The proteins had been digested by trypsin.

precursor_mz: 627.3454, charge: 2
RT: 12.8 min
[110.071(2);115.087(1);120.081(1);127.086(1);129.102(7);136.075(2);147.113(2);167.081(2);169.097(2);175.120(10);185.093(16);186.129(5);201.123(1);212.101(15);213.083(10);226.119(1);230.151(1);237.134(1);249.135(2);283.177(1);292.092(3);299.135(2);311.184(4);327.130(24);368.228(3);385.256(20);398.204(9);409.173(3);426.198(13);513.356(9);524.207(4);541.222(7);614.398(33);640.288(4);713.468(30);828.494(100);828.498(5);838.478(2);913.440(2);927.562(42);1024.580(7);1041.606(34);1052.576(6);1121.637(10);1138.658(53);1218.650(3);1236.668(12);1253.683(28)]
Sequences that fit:
#1 DPNVDVTKPLR	very strong
Mods: none
Elemental formula: C54H92N16O18
Calculated mass: 1252.6776 Da
Mass error: -1.0 ppm
Matched intensity: 85%
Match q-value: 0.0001
Annotated peaks: y1 = 175.120 | a2 = 185.093 | internal-VT = 201.123 | internal-PN = 212.101 | internal-TK = 230.151 | a3 = 299.135 | b3 = 327.130 | y3-NH3 = 368.228 | y3 = 385.256 | a4 = 398.204 | b4-NH3 = 409.173 | b4 = 426.198 | y4 = 513.356 | b5 = 541.222 | y5 = 614.398 | b6 = 640.288 | y6 = 713.468 | y7 = 828.494 | y8 = 927.562 | y9-NH3 = 1024.580 | y9 = 1041.606 | y10-NH3 = 1121.637 | y10 = 1138.658 | precursor = 1253.683